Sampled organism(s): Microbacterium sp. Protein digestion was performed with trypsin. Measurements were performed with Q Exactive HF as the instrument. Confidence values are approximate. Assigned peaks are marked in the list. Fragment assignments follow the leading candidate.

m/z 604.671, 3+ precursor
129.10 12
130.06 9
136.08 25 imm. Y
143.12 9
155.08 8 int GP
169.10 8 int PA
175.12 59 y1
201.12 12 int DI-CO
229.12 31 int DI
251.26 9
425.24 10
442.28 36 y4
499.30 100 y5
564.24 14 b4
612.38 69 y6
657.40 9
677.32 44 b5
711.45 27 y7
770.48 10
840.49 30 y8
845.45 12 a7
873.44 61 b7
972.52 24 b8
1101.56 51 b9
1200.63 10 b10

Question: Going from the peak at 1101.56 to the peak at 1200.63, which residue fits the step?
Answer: Taking the difference yields 99.07, in agreement with valine (V), residue mass 99.07.

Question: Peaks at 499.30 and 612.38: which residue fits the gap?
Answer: The residue mass of leucine or isoleucine (L/I) is 113.08, which matches the gap of 113.08.

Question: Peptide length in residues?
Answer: Length: 16 residues.

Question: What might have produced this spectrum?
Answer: ERYDIPVVEVIGPAVR (high, 99%)

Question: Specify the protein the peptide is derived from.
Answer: Glutamate racemase (murI, A0ACD4BA24, Microbacterium maritypicum), residues 86 to 101.

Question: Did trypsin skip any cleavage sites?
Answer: 1 in total, after R2.

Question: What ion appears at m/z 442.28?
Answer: The identity of the m/z 442.28 peak is y4: the last 4 residues (PAVR), charge 1+.